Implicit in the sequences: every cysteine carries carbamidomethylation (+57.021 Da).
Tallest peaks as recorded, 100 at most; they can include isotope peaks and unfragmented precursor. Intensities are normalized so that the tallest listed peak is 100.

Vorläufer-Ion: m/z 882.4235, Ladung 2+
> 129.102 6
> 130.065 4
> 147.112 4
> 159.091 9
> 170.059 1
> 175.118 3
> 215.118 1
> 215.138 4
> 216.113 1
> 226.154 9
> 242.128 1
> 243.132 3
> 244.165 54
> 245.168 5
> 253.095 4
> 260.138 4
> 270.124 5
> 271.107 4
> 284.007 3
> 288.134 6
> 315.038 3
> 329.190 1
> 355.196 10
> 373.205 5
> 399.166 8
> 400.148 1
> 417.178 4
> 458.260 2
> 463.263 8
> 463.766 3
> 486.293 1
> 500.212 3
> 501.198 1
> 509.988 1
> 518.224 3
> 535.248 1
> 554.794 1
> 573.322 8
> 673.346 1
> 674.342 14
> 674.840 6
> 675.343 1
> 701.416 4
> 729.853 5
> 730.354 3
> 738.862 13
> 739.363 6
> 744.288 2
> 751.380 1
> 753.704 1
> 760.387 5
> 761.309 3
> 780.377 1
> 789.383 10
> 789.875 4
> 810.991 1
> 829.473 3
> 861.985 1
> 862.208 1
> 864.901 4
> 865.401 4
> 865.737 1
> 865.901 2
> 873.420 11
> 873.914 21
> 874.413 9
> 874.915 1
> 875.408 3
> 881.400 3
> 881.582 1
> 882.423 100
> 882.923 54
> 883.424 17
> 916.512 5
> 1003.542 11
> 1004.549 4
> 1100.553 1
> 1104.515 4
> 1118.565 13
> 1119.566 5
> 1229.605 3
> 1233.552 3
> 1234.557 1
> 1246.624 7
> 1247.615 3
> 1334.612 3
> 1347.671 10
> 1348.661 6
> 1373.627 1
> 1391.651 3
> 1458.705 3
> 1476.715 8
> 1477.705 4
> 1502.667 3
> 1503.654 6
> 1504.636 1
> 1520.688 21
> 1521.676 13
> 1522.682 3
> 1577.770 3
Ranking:
  WTETQDSSQKKSLEP [near certain, 99%]
Theoretical neutral mass: 1762.8374 Da; Precursor error: -2.8 ppm; Share of listed intensity explained: 62%; Species: Homo sapiens; Precursor neutral mass: 1762.832 Da; Residues the ladder does not order: K11-P15
Fragment annotation:
- 882.423: parent++
- 882.923: parent++ 13C
- 873.914: parent-NH3++
- 883.424: parent++ 13C2
- 674.342: y12++
- 738.862: y13++
- 1118.565: y10
- 873.420: parent-H2O++
- 1003.542: y9
- 1347.671: y12
- 789.383: y14++
- 874.413: parent-NH3++ 13C
- 159.091: W immonium
- 573.322: y5
- 1476.715: y13
- 399.166: b3-H2O
- 1246.624: y11
- 739.363: y13++ 13C
- 674.840: y12++ 13C
- 288.134: b2
- 916.512: y8
- 270.124: b2-H2O
- 729.853: y13-H2O++
- 1119.566: y10 13C
- 417.178: b3
- 1004.549: y9 13C
- 260.138: a2
- 701.416: y6
- 215.138: int(LE-CO)
- 730.354: y13-H2O++ 13C
- 500.212: b4-H2O
- 829.473: y7
- 243.132: int(LE)
- 761.309: b6
- 518.224: b4
- 1577.770: y14
- 1458.705: y13-H2O
- 1229.605: y11-NH3
- 458.260: int(KSLE)
- 744.288: b6-NH3
- 675.343: y12++ 13C2
- 780.377: y14-H2O++
- 874.915: parent-NH3++ 13C2
- 1100.553: y10-H2O

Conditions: Sample species: Homo sapiens. Precursor fragmentation: HCD.